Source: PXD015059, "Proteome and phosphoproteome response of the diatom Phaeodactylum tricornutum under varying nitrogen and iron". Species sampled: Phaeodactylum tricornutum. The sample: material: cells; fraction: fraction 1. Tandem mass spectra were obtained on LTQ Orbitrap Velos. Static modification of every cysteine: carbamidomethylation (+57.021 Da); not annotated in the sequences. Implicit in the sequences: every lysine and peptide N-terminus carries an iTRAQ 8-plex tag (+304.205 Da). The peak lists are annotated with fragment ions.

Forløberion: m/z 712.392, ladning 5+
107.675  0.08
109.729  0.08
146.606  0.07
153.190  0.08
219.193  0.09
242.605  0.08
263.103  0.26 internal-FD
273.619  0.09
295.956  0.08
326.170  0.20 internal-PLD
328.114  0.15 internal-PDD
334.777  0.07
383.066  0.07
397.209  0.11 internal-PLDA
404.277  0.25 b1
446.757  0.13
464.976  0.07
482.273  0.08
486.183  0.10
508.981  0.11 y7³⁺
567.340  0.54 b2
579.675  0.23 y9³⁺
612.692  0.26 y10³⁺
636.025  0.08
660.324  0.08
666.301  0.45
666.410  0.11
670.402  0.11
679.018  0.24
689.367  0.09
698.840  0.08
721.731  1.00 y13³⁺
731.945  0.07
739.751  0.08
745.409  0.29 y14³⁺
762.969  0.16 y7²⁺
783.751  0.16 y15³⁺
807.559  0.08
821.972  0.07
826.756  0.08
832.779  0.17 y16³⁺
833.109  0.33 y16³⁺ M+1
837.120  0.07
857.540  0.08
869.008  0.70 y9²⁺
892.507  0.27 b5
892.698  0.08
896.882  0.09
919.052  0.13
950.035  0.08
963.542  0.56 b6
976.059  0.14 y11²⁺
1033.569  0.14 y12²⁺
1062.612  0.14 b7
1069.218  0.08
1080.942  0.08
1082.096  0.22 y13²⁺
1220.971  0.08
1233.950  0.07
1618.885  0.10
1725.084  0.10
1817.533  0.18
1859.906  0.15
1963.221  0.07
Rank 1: VYPLDAVFDAPDDVPDEIKENKR (near certain)
Mods: only the fixed ones | Theoretical neutral mass: 3556.9181 Da | Cleavages seen: 13 of 22 | Observed mass: 3556.924 Da | Residues the ladder does not order: P3-D5, P15-D16, E17-R23